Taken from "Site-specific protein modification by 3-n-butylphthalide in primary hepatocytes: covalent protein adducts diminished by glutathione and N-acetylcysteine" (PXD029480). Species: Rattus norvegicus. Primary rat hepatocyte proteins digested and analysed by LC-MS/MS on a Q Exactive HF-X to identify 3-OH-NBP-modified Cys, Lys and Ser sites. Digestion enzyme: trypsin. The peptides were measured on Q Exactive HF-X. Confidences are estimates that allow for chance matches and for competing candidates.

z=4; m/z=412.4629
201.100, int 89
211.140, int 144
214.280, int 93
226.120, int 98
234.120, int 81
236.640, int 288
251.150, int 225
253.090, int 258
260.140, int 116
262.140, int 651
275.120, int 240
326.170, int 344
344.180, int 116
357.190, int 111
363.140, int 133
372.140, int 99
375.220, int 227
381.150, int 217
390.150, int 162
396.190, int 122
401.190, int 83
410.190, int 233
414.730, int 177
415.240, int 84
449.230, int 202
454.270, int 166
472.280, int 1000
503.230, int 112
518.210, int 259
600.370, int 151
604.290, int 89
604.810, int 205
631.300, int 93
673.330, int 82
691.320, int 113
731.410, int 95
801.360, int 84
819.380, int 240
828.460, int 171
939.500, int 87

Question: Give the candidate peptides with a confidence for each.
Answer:
1. STIHHDQPMKPLDK (prob. 99%)

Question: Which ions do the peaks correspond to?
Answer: y2 262.140, y3 375.220, y4 472.280, y4^2+ 236.640, y5 600.370, y6 731.410, y7 828.460, y7^2+ 414.730, y10^2+ 604.810, y11^2+ 673.330, y11^3+ 449.230, b6 691.320, b7 819.380, b7^2+ 410.190, y4-H2O 454.270, y8-NH3 939.500, b7-H2O 801.360, b7-H2O^2+ 401.190, internal-QP 226.120, internal-IH 251.150, internal-MK 260.140, internal-PLD 326.170, internal-HDQ 381.150, internal-HHD 390.150, internal-HHDQ 518.210

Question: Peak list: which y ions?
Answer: y2, y3, y4, y5, y6, y7, y10 and y11.

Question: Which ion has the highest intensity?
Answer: For m/z 472.280, the assignment is y4: the last 4 residues (PLDK), charge 1+.

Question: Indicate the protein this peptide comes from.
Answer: UDP-glucuronosyltransferase 2B17 (Ugt2b17, P08542), residues 447 to 460 (shared; other genes: 2).